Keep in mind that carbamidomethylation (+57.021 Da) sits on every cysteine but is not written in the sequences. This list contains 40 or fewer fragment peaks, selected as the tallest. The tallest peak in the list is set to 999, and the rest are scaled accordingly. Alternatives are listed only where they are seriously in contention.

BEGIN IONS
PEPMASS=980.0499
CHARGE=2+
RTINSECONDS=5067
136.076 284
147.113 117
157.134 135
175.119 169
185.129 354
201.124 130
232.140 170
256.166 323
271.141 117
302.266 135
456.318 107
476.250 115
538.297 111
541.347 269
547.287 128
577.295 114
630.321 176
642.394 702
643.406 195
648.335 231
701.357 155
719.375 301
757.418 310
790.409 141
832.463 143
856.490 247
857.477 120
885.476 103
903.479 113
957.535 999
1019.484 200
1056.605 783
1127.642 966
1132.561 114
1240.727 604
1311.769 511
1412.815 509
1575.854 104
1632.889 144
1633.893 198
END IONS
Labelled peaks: 175.12 = y1, 232.14 = y2, 541.35 = y5, 642.39 = y6, 757.42 = y7, 856.49 = y8, 957.54 = y9, 1056.61 = y10, 1127.64 = y11, 1240.73 = y12, 1311.77 = y13, 1412.82 = y14, 1632.89 = y16, 185.13 = b2, 256.17 = b3, 547.29 = b6, 648.34 = b7, 719.38 = b8, 832.46 = b9, 630.32 = b7-H2O, 701.36 = b8-H2O, 885.48 = b10-H2O, 157.13 = a2, 201.12 = internal VT, 136.08 = immonium Y, 1633.89 = y16 isotope
Hits:
1. ALAAGYTALAVTVDTPVLGR (confident)
Theoretical neutral mass: 1958.0837 Da
Precursor error: +0.8 ppm
Intensity explained: 83%
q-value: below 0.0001
Species: Ectocarpus siliculosus
Neutral mass: 1958.085 Da

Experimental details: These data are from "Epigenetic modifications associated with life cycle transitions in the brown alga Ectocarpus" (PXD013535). In terms of species, the sample is from Ectocarpus siliculosus. Recorded for this sample: strain: Ec32; material: histones from isolated nuclei; extract: acid-extracted histones, SDS-PAGE gel band, protease digest. Proteins were proteolysed with trypsin. Fragmentation by HCD; spectra measured on Q Exactive HF-X.